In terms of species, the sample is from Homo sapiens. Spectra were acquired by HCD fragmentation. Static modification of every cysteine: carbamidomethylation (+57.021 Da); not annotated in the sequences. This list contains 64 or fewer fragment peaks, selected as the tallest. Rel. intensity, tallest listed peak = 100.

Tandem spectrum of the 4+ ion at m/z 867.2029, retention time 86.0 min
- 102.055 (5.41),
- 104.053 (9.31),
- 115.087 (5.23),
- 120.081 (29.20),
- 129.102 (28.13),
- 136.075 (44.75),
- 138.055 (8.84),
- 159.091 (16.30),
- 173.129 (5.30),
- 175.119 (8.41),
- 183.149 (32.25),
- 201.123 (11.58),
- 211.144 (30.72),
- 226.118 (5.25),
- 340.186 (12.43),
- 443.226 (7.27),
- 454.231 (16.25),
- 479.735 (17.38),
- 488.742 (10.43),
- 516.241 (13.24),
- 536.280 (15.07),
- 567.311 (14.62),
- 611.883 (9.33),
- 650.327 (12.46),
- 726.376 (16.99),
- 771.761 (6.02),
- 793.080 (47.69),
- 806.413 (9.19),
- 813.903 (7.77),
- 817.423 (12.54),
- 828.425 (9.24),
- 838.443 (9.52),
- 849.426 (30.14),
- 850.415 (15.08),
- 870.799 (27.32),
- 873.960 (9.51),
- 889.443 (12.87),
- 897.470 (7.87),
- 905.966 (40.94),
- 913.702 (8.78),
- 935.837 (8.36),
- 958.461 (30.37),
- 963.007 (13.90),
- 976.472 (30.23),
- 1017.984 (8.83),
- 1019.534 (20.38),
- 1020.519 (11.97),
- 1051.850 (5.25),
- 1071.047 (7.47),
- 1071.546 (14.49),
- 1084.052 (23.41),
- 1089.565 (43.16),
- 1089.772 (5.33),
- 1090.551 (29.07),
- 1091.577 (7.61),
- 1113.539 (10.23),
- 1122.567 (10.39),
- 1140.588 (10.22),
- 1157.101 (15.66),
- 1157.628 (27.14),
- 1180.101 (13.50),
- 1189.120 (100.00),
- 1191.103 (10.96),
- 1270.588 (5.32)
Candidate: SKGDQPLYSIPIENILAVEKLEEESFKM[Oxidation]KN
Confidence: 0.90
Chemical formula: C154H249N37O51S
Error: +2.2 ppm
Matched intensity: 68%
Taxon: Homo sapiens
Order taken from the database: S1-Q5, P6-L7, N14-I15, V18-K20, L21-F26, K27-N30
Ions assigned:
  1189.120 y20++
  793.080 y20+++
  136.075 immonium Y
  1089.565 b10
  905.966 y15++
  183.149 int(PL-CO)
  211.144 int(PL)
  958.461 b9-H2O
  976.472 b9
  849.426 y14++
  120.081 immonium F
  1084.052 y18++
  1019.534 y17++
  479.735 b9-H2O++
  726.376 b7
  454.231 int(DQPL)
  536.280 y4
  567.311 int(PIENI)
  1071.546 b10-H2O
  1180.101 y20-H2O++
  516.241 b5
  889.443 b8
  817.423 y14-CH4SO++
  340.186 int(PIE)
  201.123 int(SI)
  488.742 b9++
  1140.588 y19++
  873.960 y15-CH4SO++
  104.053 immonium M
  828.425 b15++
  813.903 y13++
  102.055 immonium E
  1270.588 y10
  173.129 int(SI-CO)
  226.118 int(QP)